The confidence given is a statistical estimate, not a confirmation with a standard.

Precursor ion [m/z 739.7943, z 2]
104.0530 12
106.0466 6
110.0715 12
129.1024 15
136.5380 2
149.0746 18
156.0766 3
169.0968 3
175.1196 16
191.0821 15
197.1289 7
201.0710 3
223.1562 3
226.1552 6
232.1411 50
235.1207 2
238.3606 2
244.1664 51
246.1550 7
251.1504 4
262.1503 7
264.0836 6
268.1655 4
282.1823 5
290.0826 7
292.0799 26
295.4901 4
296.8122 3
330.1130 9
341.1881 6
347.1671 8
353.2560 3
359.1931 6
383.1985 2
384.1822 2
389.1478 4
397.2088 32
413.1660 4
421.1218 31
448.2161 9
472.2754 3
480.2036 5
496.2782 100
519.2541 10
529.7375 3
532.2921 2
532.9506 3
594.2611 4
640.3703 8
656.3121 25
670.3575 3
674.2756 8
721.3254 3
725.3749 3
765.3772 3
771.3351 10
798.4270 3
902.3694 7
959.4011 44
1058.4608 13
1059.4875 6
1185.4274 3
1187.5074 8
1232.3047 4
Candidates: {"MC(+57.02)EVGMDHATN(+0.98)GR": "99%"}
PTMs: carbamidomethylation on C2 and deamidation on N11 | Molecular formula: C56H91N19O22S3 | Monoisotopic mass: 1477.5748 Da | Precursor mass error: -0.5 ppm | Share of listed intensity explained: 46% | Neutral mass: 1477.574 Da | Residues whose order the peaks leave open: none
Peak identities: 232.1411 [y2], 959.4011 [y9], 421.1218 [b3], 292.0799 [b2], 656.3121 [y6], 175.1196 [y1], 1058.4608 [y10], 104.0530 [immonium M], 110.0715 [immonium H], 771.3351 [y7], 519.2541 [y5], 448.2161 [y4], 1187.5074 [y11], 674.2756 [y12^2], 347.1671 [y3], 290.0826 [int C(+57.02)E], 902.3694 [y8], 264.0836 [a2], 480.2036 [y9^2], 389.1478 [int C(+57.02)EV], 594.2611 [y11^2], 529.7375 [y10^2]

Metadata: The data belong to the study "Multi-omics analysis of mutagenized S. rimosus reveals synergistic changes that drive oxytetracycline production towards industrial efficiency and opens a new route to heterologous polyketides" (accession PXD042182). Organism of origin: Streptomyces rimosus subsp. rimosus. The sample: material: cells. Digestion: trypsin. These spectra were measured on Q Exactive HF. Processing: isotope clusters collapsed and converted to charge 1; other peaks left as measured.